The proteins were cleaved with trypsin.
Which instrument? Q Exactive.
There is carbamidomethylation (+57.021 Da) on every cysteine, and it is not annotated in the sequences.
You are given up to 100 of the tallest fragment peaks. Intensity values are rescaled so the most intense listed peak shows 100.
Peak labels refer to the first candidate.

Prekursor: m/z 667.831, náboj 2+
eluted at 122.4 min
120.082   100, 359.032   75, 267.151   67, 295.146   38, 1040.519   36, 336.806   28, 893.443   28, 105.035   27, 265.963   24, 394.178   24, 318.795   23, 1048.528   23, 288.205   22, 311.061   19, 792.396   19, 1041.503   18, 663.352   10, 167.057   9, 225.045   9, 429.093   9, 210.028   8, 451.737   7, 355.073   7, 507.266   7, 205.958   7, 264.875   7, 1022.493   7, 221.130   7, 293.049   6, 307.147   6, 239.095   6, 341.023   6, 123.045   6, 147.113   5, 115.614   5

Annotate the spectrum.
147.11  y1
307.15  y2
394.18  y3
507.27  y4
663.35  y6
792.40  y7
893.44  y8
1040.52  y9
295.15  b2
1022.49  y9-18
267.15  a2
120.08  imm F

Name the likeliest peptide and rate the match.
#1 FFFTEGVISCK	90%

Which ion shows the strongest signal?
For m/z 120.082, the assignment is imm F: the immonium ion of phenylalanine.

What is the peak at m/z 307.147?
The signal at m/z 307.147 corresponds to y2, namely the last 2 residues (CK), charge 1+.

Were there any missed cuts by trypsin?
No.